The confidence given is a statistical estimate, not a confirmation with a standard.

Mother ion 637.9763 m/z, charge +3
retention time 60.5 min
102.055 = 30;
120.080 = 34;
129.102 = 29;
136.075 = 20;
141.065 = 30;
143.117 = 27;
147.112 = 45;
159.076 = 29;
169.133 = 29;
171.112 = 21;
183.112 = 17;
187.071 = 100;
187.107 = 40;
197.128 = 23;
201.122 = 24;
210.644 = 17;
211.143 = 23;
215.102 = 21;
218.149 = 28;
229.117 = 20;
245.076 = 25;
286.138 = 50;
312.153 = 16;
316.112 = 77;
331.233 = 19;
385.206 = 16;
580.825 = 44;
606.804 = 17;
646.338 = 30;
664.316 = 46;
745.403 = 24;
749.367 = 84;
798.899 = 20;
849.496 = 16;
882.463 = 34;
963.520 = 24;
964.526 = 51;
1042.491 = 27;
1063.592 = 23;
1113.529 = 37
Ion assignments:
147.112,y1
218.149,y2
331.233,y3
646.338,y6
745.403,y7
882.463,y8
1042.491,y9
1113.529,y10
606.804,y11++
664.316,y12++
749.367,y14++
798.899,y15++
187.071,b2
316.112,b3
129.102,y1-H2O
201.122,y2-NH3
159.076,a2
143.117,int GI-CO
171.112,int GI
187.107,int DV-CO
215.102,int DV
229.117,int EV
245.076,int DE
286.138,int EVG
385.206,int VGID
102.055,immonium E
Candidate: ADEVGIDVAC(cam)HVAEDLAK
Assignment confidence: 0.99
Chemical formula: C80H130N22O30S
Calculated monoisotopic mass: 1910.9044 Da
Mass error: +1.4 ppm
Cleavages seen: 13 of 17
Precursor neutral mass: 1910.907 Da
Specificity: one end was not made by the enzyme
Order taken from the database: A1-D2, G5-I6, A13-D15

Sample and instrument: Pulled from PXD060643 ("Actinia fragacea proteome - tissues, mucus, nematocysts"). Species of origin: Actinia fragacea. Recorded for this sample: extract: SDT buffer protein extract, trypsin digest. The proteins had been digested by trypsin. Which instrument? Q Exactive HF.